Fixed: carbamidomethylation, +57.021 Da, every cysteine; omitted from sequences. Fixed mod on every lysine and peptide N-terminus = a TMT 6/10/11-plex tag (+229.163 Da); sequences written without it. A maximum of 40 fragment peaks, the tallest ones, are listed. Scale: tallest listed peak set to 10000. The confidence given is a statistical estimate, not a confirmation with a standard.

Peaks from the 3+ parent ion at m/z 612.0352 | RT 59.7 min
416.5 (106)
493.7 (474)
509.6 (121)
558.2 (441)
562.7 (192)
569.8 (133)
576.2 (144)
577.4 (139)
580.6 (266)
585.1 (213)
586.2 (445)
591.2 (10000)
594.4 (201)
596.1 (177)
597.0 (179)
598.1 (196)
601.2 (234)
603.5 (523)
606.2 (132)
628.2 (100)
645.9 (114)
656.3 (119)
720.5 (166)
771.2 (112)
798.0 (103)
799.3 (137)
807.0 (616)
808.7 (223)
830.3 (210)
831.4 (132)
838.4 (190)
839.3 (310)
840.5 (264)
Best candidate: TIM[Oxidation]EEQLVLKR (confidence 0.75)
Precursor neutral mass: 1833.084 Da
Assignments:
591.2,b3
840.5,y5-NH3

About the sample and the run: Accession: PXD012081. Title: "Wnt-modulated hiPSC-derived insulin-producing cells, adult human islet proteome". organism=Homo sapiens. Recorded for this sample: run type: fraction series; material: hiPSC-derived pancreatic endocrine cells and adult pancreatic islets (mixed in TMT pool); extract: basic pH reversed-phase peptide fraction. The proteins were cleaved with trypsin. MS instrument: Orbitrap Fusion | fragmentation: CID. MS2 resolution: low (0.5 m/z tolerance).